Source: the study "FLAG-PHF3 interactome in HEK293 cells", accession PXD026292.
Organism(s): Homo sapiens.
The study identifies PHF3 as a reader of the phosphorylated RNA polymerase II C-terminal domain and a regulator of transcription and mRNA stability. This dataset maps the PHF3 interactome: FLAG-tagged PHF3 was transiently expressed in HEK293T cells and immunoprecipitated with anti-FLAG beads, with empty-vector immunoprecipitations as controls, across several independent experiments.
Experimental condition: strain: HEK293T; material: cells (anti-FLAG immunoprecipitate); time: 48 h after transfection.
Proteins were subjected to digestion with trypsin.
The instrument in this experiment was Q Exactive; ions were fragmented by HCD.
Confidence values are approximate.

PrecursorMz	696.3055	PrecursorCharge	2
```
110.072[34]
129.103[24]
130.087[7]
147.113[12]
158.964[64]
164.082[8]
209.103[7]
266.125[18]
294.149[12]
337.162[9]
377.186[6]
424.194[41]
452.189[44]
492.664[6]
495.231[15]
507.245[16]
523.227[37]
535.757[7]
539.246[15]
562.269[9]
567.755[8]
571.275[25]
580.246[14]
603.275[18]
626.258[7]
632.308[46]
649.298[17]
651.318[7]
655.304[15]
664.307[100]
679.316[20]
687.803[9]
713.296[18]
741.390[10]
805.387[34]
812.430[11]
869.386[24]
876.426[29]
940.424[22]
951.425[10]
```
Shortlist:
- ADAGHAGVSANM[Oxidation]M[Oxidation]K (99%)
Modifications: oxidation on M12 and oxidation on M13; Molecular formula: C54H90N18O21S2; Monoisotopic mass: 1390.5969 Da; Mass error: -0.4 ppm; Matched intensity: 79%; Bond coverage: 11 of 13; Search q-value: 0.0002; From protein: Spindlin-1 (SPIN1, Q9Y657); Protein's organism: Homo sapiens; Precursor neutral mass: 1390.596 Da
Labelled peaks:
147.113	y1
294.149	y2
626.258	y5
713.296	y6
869.386	y8
940.424	y9
539.246	y10^2+
567.755	y11^2+
603.275	y12^2+
452.189	b5
523.227	b6
580.246	b7
679.316	b8
951.425	b11
129.103	y1-H2O
130.087	y1-NH3
377.186	y3-CH4SO
562.269	y5-CH4SO
649.298	y6-CH4SO
805.387	y8-CH4SO
876.426	y9-CH4SO
507.245	y10-CH4SO^2+
535.757	y11-CH4SO^2+
571.275	y12-CH4SO^2+
424.194	a5
495.231	a6
651.318	a8
664.307	prec-CH4SO^2+
266.125	internal-AGH
337.162	internal-AGHA
110.072	immonium H